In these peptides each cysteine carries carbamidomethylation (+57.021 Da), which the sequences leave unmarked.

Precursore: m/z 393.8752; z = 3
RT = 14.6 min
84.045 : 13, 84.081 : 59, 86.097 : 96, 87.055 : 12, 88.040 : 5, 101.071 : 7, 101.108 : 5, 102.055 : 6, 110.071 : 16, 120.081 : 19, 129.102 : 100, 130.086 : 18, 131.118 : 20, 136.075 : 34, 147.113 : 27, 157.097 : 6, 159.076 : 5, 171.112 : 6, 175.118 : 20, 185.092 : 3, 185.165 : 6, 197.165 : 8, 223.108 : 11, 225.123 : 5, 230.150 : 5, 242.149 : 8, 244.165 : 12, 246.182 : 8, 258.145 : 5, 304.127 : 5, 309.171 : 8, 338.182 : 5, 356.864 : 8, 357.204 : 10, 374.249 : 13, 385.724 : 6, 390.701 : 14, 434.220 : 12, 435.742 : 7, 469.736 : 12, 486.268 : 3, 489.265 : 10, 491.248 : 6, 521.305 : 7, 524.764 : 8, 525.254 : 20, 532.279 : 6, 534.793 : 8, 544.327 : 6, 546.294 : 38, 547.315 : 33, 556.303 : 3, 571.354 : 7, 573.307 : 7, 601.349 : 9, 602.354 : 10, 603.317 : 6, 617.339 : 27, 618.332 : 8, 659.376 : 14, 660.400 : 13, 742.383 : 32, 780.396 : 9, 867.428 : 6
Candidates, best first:
#1 LQASYAGDKAR (firm)
Chemical formula: C50H82N16O17
Precursor mass error: -0.5 ppm
Intensity explained: 45%
Cleavages seen: 7 of 10
Measured neutral mass: 1178.604 Da
Fragment annotation: 175.118 = y1 | 374.249 = y3 | 546.294 = y5 | 617.339 = y6 | 309.171 = y6^2 | 780.396 = y7 | 390.701 = y7^2 | 867.428 = y8 | 434.220 = y8^2 | 469.736 = y9^2 | 242.149 = b2 | 524.764 = y10-H2O^2 | 525.254 = y10-NH3^2 | 225.123 = b2-NH3 | 84.045 = immonium Q-NH3 | 84.081 = immonium K-NH3 | 86.097 = immonium L/I | 88.040 = immonium D | 101.071 = immonium Q | 101.108 = immonium K | 136.075 = immonium Y

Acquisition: The sample under study is from Nasonia vitripennis. Cleaved with trypsin. Instrument for these spectra: Q Exactive HF.